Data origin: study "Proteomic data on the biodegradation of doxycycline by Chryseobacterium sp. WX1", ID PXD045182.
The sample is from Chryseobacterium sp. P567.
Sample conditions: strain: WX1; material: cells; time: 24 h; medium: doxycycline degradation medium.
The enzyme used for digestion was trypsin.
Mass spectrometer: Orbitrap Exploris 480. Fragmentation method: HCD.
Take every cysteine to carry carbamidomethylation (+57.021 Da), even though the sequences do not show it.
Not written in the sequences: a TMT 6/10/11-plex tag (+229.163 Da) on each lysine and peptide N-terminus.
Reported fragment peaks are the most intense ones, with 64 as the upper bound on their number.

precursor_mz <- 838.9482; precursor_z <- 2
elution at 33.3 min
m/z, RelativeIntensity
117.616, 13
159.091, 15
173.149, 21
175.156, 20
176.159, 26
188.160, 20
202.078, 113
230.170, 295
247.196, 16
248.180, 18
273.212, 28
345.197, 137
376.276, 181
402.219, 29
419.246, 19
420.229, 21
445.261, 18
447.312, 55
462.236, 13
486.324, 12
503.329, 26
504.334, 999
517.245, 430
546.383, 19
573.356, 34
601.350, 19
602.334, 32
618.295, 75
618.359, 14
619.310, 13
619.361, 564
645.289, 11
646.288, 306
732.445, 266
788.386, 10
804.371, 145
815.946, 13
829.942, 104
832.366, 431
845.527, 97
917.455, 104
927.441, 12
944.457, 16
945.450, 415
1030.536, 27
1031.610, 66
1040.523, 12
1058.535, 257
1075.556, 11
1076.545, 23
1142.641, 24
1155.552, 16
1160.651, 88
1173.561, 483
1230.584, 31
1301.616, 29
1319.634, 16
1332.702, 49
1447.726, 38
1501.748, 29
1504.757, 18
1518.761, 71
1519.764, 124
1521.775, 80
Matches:
1. DGDEWIIN[+0.9840]GAK (prob. 0.99)
Chemical formula: C69[13C]8H119N15[15N]2O24
Theoretical neutral mass: 1675.8823 Da
Precursor error: -0.3 ppm
Intensity explained: 86%
Backbone bonds with an ion: 10 of 10
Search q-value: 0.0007
Neutral mass: 1675.882 Da
Residues the ladder does not order: none
Peaks accounted for:
ion	m/z
y1	376.276
y2	447.312
y3	504.334
y4	619.361
y5	732.445
y6	845.527
y7	1031.610
y8	1160.651
y10	1332.702
b1	345.197
b2	402.219
b3	517.245
b4	646.288
b5	832.366
b6	945.450
b7	1058.535
b8	1173.561
b9	1230.584
b10	1301.616
y3-H2O	486.324
y4-H2O	601.350
y4-NH3	602.334
y8-H2O	1142.641
b6-H2O	927.441
b7-H2O	1040.523
b8-H2O	1155.552
a4	618.295
a5	804.371
a6	917.455
a7	1030.536
precursor-H2O++	829.942
imm W	159.091
whole tag	230.170